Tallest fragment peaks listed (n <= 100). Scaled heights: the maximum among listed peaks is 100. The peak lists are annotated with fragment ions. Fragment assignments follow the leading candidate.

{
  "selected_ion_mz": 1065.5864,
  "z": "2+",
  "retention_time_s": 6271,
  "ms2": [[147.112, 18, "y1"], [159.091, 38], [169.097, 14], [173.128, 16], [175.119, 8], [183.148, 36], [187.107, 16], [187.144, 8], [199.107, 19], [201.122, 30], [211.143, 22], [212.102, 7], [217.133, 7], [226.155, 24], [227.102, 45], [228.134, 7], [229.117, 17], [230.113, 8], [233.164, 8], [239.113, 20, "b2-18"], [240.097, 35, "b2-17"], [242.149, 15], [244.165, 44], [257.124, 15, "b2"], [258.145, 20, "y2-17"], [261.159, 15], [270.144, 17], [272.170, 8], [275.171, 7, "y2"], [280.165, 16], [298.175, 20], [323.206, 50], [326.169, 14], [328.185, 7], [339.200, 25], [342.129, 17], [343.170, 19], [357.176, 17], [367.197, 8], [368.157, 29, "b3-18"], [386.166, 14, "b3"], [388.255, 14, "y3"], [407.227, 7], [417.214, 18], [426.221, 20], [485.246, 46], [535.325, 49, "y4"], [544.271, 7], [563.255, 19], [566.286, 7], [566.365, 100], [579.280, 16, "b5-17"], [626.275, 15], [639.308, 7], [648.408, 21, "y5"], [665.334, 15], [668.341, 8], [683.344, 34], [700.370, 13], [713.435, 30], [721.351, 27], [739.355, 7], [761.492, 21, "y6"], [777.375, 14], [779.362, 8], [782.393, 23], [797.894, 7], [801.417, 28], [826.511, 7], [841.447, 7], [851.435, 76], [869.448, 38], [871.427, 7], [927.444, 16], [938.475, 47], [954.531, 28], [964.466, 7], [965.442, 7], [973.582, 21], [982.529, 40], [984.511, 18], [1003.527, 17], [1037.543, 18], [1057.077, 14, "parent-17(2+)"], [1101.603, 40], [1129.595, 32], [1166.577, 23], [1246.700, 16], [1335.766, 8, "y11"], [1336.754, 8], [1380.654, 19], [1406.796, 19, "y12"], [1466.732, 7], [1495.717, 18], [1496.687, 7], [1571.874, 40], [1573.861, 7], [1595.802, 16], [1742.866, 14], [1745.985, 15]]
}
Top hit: QQEPIQASNM[Oxidation]ILLIFLQK - confident
Elemental formula: C96H160N24O28S
Calculated mass: 2129.1555 Da
Precursor error: +1.3 ppm
Matched intensity: 16%
Bond coverage: 10 of 17
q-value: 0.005
Organism: Rattus norvegicus
Stretches of unproven order: P4-Q6, S8-L12

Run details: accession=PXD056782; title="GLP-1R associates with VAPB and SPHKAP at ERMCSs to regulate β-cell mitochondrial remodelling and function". The biological source of the sample is Rattus norvegicus. The study asks how the activated GLP-1 receptor in pancreatic beta cells links to mitochondrial remodelling. Anti-FLAG co-immunoprecipitates from rat INS-1 832/3 cells stably expressing SNAP/FLAG-tagged human GLP-1R were analysed by label-free LC-MS/MS to define receptor interactors under vehicle versus brief agonist stimulation. Proteolysis: trypsin. Spectra were acquired by HCD fragmentation; the instrument was Q Exactive.